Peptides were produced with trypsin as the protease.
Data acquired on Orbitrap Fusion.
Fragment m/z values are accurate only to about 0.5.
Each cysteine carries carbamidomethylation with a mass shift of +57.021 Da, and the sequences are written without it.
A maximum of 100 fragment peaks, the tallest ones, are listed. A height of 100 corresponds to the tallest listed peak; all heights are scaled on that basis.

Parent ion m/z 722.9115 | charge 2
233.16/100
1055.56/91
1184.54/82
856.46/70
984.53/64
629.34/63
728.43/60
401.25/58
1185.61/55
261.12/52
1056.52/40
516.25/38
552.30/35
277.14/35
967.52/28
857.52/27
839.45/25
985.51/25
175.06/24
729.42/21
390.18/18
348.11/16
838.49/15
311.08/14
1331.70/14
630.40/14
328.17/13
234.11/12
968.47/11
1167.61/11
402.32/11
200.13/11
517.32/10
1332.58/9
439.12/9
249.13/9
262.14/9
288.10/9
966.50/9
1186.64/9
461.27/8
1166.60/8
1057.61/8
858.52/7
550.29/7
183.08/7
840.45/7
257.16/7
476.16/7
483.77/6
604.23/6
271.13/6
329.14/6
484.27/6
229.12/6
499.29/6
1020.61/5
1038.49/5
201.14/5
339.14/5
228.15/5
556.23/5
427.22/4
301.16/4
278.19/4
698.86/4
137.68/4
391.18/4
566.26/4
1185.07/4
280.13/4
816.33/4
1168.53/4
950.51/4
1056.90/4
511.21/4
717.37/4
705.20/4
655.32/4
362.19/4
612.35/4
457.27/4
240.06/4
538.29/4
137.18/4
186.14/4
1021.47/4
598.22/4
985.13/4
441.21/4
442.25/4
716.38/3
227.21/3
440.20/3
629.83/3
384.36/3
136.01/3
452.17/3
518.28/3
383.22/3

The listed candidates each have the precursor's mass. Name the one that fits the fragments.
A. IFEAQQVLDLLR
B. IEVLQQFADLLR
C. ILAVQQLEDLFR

A.

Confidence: 99%
Labelled peaks: 175.06: y(1), 233.16: a(2), 261.12: b(2), 271.13: y(2)-NH3, 288.10: y(2), 362.19: a(3), 383.22: y(3)-H2O, 390.18: b(3), 391.18: b(3) isotope, 401.25: y(3), 402.32: y(3) isotope, 461.27: b(4), 499.29: y(4)-NH3, 516.25: y(4), 517.32: y(4) isotope, 612.35: y(5)-NH3, 629.34: y(5), 717.37: b(6), 728.43: y(6), 729.42: y(6) isotope, 816.33: b(7), 838.49: y(7)-H2O, 839.45: y(7)-NH3, 840.45: y(7)-NH3 isotope, 856.46: y(7), 857.52: y(7) isotope, 966.50: y(8)-H2O, 967.52: y(8)-NH3, 968.47: y(8)-NH3 isotope, 984.53: y(8), 1038.49: y(9)-NH3, 1055.56: y(9), 1056.52: y(9) isotope, 1166.60: y(10)-H2O, 1167.61: y(10)-NH3, 1168.53: y(10)-NH3 isotope, 1184.54: y(10), 1331.70: y(11), 1332.58: y(11) isotope